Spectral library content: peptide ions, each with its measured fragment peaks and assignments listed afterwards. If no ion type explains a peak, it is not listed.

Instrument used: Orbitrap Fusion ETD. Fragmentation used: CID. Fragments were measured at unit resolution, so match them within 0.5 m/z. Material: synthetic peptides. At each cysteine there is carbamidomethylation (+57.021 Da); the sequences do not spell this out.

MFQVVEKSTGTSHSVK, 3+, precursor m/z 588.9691
251.1 217 a2
279.0 93 b2
407.1 126 b3
506.2 109 b4
516.4 153 y10^2+
545.3 174 b10-H2O^2+ or y15^3+
557.2 151 y5
630.3 287 y12^2+
658.3 59 y6
679.9 624 y13^2+
715.3 190 y7
716.5 68 y7 isotope
744.0 999 y14^2+
817.5 515 y15^2+
Posterior probability: 99%

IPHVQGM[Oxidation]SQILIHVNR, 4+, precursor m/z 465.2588
376.3 84 y6^2+
388.2 44 y3
432.9 219 y7^2+
525.2 43 y4
540.5 320 y9^2+
575.3 42 b5
582.7 999 y15^3+
638.3 26 y5
642.5 83 y11^2+
Posterior probability: 99%